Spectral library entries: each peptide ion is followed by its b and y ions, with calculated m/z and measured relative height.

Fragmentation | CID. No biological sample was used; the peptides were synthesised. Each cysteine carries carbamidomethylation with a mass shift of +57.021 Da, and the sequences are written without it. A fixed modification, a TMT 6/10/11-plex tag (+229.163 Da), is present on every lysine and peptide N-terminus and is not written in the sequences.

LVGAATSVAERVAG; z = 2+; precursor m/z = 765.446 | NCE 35
peak 343.254 / 549 b1
peak 402.246 / 210 y4
peak 442.323 / 380 b2
peak 499.344 / 250 b3
peak 531.289 / 40 y5
peak 570.381 / 340 b4
peak 602.326 / 120 y6
peak 641.418 / 280 b5
peak 642.877 / 689 b11++
peak 692.411 / 290 b12++
peak 701.394 / 90 y7
peak 727.930 / 949 b13++
peak 742.466 / 170 b6
peak 788.426 / 160 y8
peak 829.498 / 160 b7
peak 889.474 / 290 y9
peak 928.567 / 170 b8
peak 960.511 / 330 y10
peak 999.604 / 180 b9
peak 1031.548 / 200 y11
peak 1088.569 / 999 y12
peak 1128.646 / 210 b10
peak 1187.638 / 929 y13

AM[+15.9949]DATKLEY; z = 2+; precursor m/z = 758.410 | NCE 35
peak 301.207 / 70 b1
peak 448.243 / 30 b2
peak 546.810 / 180 b6++
peak 563.270 / 509 b3
peak 603.352 / 270 b7++
peak 634.307 / 30 b4
peak 667.873 / 969 b8++
peak 735.354 / 60 b5
peak 781.466 / 80 y4
peak 882.513 / 70 y5
peak 953.551 / 999 y6
peak 1068.578 / 80 y7
peak 1215.613 / 50 y8

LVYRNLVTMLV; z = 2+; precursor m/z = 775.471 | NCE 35
peak 231.170 / 10 y2
peak 343.254 / 40 b1
peak 438.269 / 40 b5++
peak 442.323 / 30 b2
peak 494.811 / 40 b6++
peak 544.345 / 90 b7++
peak 594.869 / 320 b8++
peak 605.386 / 30 b3
peak 660.389 / 869 b9++
peak 716.931 / 999 b10++
peak 945.555 / 20 y8
peak 988.614 / 30 b6
peak 1087.682 / 100 b7
peak 1108.618 / 50 y9
peak 1188.730 / 60 b8
peak 1207.687 / 70 y10
peak 1319.771 / 70 b9

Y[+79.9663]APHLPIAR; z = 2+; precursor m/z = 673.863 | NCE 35
peak 228.650 / 10 y4++
peak 246.156 / 40 y2
peak 359.240 / 40 y3
peak 389.678 / 80 b4++
peak 437.767 / 70 y8++
peak 446.220 / 90 b5++
peak 456.293 / 999 y4
peak 473.200 / 210 b1
peak 494.746 / 10 b6++
peak 544.237 / 240 b2
peak 551.288 / 130 b7++
peak 569.377 / 450 y5
peak 586.807 / 110 b8++
peak 641.290 / 120 b3
peak 706.436 / 40 y6
peak 778.349 / 490 b4
peak 803.489 / 310 y7
peak 874.526 / 190 y8
peak 891.433 / 779 b5
peak 988.485 / 40 b6
peak 1101.570 / 90 b7
peak 1172.607 / 190 b8

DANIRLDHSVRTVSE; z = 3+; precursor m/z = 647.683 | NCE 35
peak 235.092 / 10 y2
peak 345.197 / 70 b1
peak 400.235 / 90 b5++
peak 416.234 / 10 b2
peak 456.777 / 20 b6++
peak 514.290 / 999 b7++
peak 515.252 / 619 y9++
peak 530.277 / 70 b3
peak 582.820 / 40 b8++
peak 591.310 / 30 y5
peak 626.336 / 100 b9++
peak 675.870 / 30 b10++
peak 690.378 / 20 y6
peak 706.386 / 20 y12++
peak 753.921 / 10 b11++
peak 777.410 / 60 y7
peak 799.462 / 180 b5
peak 897.495 / 30 b14++
peak 914.469 / 609 y8
peak 1029.496 / 20 y9
peak 1142.580 / 20 y10

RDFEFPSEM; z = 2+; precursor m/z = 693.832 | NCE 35
peak 279.101 / 33 y2
peak 366.133 / 33 y3
peak 386.271 / 43 b1
peak 389.208 / 152 b4++
peak 463.186 / 652 y4
peak 501.298 / 326 b2
peak 511.269 / 271 b6++
peak 554.785 / 304 b7++
peak 610.254 / 521 y5
peak 619.306 / 999 b8++
peak 648.367 / 87 b3
peak 777.409 / 423 b4
peak 886.365 / 54 y7
peak 924.478 / 586 b5
peak 1108.562 / 65 b7
peak 1237.605 / 43 b8

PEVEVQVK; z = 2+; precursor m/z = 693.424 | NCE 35
peak 327.223 / 6 b1
peak 351.739 / 19 y4++
peak 376.276 / 580 y1
peak 416.260 / 6 y5++
peak 456.266 / 406 b2
peak 475.344 / 200 y2
peak 530.316 / 32 y7++
peak 555.334 / 219 b3
peak 603.403 / 277 y3
peak 684.377 / 999 b4
peak 702.471 / 264 y4
peak 783.445 / 239 b5
peak 831.514 / 271 y5
peak 911.504 / 239 b6
peak 930.582 / 316 y6
peak 1010.572 / 309 b7
peak 1059.625 / 116 y7

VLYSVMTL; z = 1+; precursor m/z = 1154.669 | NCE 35
peak 329.239 / 30 b1
peak 442.323 / 150 b2
peak 605.386 / 300 b3
peak 692.418 / 450 b4
peak 791.486 / 729 b5
peak 826.438 / 20 y7
peak 922.527 / 999 b6
peak 1023.575 / 749 b7

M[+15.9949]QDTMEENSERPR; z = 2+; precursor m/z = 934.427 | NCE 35
peak 272.172 / 33 y2
peak 428.273 / 266 y3
peak 557.315 / 233 y4
peak 574.262 / 33 y9++
peak 620.291 / 500 b3
peak 624.786 / 166 y10++
peak 644.347 / 67 y5
peak 746.328 / 67 y12++
peak 758.390 / 300 y6
peak 847.372 / 166 b12++
peak 852.379 / 33 b5
peak 887.433 / 333 y7
peak 981.422 / 133 b6
peak 1110.464 / 200 b7
peak 1147.516 / 67 y9
peak 1224.507 / 33 b8
peak 1248.564 / 999 y10
peak 1363.591 / 33 y11
peak 1440.582 / 166 b10
peak 1596.683 / 67 b11